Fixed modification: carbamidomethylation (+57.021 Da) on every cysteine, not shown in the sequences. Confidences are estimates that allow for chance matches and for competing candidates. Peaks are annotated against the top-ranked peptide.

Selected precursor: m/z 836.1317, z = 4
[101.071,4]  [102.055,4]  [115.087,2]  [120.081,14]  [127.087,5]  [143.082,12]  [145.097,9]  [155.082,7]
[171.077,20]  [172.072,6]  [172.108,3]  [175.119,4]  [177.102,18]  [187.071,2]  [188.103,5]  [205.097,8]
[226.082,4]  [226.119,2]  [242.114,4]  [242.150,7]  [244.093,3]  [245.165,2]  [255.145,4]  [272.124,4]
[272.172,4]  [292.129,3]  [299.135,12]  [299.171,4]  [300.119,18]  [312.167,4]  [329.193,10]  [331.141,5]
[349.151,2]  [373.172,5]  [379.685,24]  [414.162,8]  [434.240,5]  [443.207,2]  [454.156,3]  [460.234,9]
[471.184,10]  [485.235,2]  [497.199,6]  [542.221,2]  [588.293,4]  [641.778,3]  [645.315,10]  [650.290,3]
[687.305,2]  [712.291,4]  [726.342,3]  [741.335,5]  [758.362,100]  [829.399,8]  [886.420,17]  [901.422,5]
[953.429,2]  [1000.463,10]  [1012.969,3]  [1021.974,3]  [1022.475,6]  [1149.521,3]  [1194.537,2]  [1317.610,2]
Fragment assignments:
101.07 → Imm-Q
102.06 → Imm-E
120.08 → Imm-F
127.09 → int PG-CO
143.08 → int GP[+15.9949]-CO
155.08 → int PG
171.08 → int GP[+15.9949]
172.07 → int NG
175.12 → y1
177.10 → a2
187.07 → int DA
205.10 → b2
226.08 → int EN-H2O
242.11 → int AGP[+15.9949]
242.15 → int P[+15.9949]K
244.09 → int EN
255.15 → y2-NH3
272.17 → y2
292.13 → b3
299.14 → int P[+15.9949]GQ
299.17 → int GP[+15.9949]K
300.12 → int P[+15.9949]GE
312.17 → y3-NH3
329.19 → y3
331.14 → b4-H2O
349.15 → b4
373.17 → int SGLD
379.69 → y7²⁺
414.16 → int P[+15.9949]GEN
443.21 → y4-NH3
460.23 → y4
471.18 → int P[+15.9949]GENG
542.22 → int P[+15.9949]GENGA
588.29 → y5
641.78 → y13-NH3²⁺
645.32 → y6
650.29 → y13²⁺
687.31 → b8-H2O
741.34 → y7-NH3
758.36 → y7
829.40 → y8
886.42 → y9
901.42 → b20²⁺
1000.46 → y10
1021.97 → b23²⁺
1022.48 → b23²⁺ 13C
1317.61 → b15
Top hit: GFSGLDGAKGDAGP[+15.9949]AGP[+15.9949]KGEPGSP[+15.9949]GENGAP[+15.9949]GQMGPR 0.10; GFSGIDGAKGDAGP[+15.9949]AGP[+15.9949]KGEPGSP[+15.9949]GENGAP[+15.9949]GQMGPR 0.10; GFSGLDGAKGDAGP[+15.9949]AGPKGEP[+15.9949]GSP[+15.9949]GENGAP[+15.9949]GQMGPR 0.10; anything else 0.70
Measured neutral mass: 3340.498 Da

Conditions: Material from Homo sapiens was analysed. Sample conditions: material: anterior tibialis tendon; extract: fascicle (laser capture). The proteins were cleaved with trypsin. Which instrument? Q Exactive.